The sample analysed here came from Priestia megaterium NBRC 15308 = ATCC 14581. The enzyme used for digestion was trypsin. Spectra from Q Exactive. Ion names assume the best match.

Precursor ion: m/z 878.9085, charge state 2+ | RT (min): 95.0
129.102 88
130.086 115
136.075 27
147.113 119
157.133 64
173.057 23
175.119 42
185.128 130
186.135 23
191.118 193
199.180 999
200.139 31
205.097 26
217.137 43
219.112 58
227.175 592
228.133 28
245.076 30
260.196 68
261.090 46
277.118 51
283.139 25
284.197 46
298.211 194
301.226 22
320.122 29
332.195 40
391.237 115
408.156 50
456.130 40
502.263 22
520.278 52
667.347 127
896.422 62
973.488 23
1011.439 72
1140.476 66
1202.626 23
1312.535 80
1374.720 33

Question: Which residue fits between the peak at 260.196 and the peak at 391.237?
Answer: Gap of 131.041 observed, consistent with residue mass 131.040 for methionine (M).

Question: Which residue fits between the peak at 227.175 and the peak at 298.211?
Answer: The two peaks differ by 71.036; this matches alanine (A), residue mass 71.037.

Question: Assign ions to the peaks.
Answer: {"y1-H2O": 129.102, "y1-NH3": 130.086, "y1": 147.113, "internal IA-CO": 157.133, "internal GD": 173.057, "internal IA": 185.128, "internal AF-CO": 191.118, "a2": 199.180, "internal FG": 205.097, "internal AF": 219.112, "b2": 227.175, "internal DE": 245.076, "y2": 260.196, "internal EM": 261.090, "internal FE": 277.118, "b3": 298.211, "internal FGD": 320.122, "internal IAF": 332.195, "y3": 391.237, "internal FEM": 408.156, "y4-H2O": 502.263, "y4": 520.278, "y5": 667.347, "y7": 896.422, "y8": 1011.439, "y9": 1140.476, "y11": 1312.535}

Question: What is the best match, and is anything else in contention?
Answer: IIAFGDEDNDFEMIK
Assignment confidence: 0.99

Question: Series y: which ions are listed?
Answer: y1, y2, y3, y4, y5, y7, y8, y9 and y11.

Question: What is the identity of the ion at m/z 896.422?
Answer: The signal at m/z 896.422 is annotated y7: the last 7 residues (NDFEMIK), charge 1+.

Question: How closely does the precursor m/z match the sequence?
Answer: Taking 878.9086 as the calculated m/z, the error equals -0.1 ppm.